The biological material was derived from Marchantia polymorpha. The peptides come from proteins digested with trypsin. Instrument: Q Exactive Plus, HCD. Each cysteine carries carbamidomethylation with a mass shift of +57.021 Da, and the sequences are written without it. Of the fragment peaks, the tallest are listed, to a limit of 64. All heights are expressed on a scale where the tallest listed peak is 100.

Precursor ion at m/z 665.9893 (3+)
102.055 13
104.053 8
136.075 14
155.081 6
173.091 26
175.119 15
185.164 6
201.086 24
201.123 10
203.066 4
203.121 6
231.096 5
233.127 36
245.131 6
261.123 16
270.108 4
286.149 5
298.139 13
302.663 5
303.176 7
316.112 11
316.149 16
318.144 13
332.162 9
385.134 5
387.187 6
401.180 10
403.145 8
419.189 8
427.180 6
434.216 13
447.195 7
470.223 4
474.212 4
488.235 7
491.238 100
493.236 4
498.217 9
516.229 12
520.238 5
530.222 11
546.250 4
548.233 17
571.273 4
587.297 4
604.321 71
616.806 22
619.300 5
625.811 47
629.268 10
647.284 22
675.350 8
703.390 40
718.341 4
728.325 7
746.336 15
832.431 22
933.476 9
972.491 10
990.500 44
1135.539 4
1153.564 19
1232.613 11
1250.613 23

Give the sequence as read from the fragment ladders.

Precursor neutral mass is 1994.946 Da (m/z 665.9893, charge state 3+).

With water plus a proton (19.018) as the starting point, the y ladder from the C-terminus reads:
y1 175.119: +156.101 = R
y2 303.176: +128.057 = Q
y3 434.216: +131.040 = M
y4 491.238: +57.022 = G
y5 604.321: +113.083 = L/I
y6 703.390: +99.069 = V
y7 832.431: +129.041 = E
y8 933.476: +101.045 = T
y9 990.500: +57.024 = G
y10 1153.564: +163.064 = Y
y11 1250.613: +97.049 = P
From the last y ion up to MH+: 745.34 = an unresolved gap

The b ladder begins at 1.007 (a proton) and is read from the N-terminus:
b2 201.086: +200.079 = a gap that fits A + E (order open)
b3 316.112: +115.026 = D
b4 403.145: +87.033 = S
b5 516.229: +113.084 = L/I
b7 746.336: +230.107 = a gap that fits E + T, or M + V (order open)

Partial sequence: (200.079 Da)DSL(230.107 Da)PYGTEVLGMQR. Each L may be isoleucine.

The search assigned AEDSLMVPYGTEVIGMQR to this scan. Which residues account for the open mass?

200.079 = AE (calculated 200.080)
230.107 = MV (calculated 230.109)
Peptide mass: 1994.944 Da (calculated).

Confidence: secure
Assignments:
mz,ion
175.119,y1
303.176,y2
434.216,y3
491.238,y4
604.321,y5
302.663,y5²⁺
703.390,y6
832.431,y7
933.476,y8
990.500,y9
1153.564,y10
1250.613,y11
625.811,y11²⁺
675.350,y12²⁺
201.086,b2
316.112,b3
403.145,b4
516.229,b5
746.336,b7
286.149,y2-NH3
474.212,y4-NH3
587.297,y5-NH3
972.491,y9-H2O
1232.613,y11-H2O
616.806,y11-H2O²⁺
385.134,b4-H2O
498.217,b5-H2O
728.325,b7-H2O
173.091,a2
488.235,a5
718.341,a7
201.123,int(SL)
203.066,int(DS)
231.096,int(TE)
233.127,int(PY-CO)
245.131,int(LM)
261.123,int(PY)
298.139,int(DSL-H2O)
316.149,int(DSL)
318.144,int(PYG)
332.162,int(SLM)
387.187,int(GTEV)
419.189,int(PYGT)
548.233,int(PYGTE)
102.055,imm E
104.053,imm M
136.075,imm Y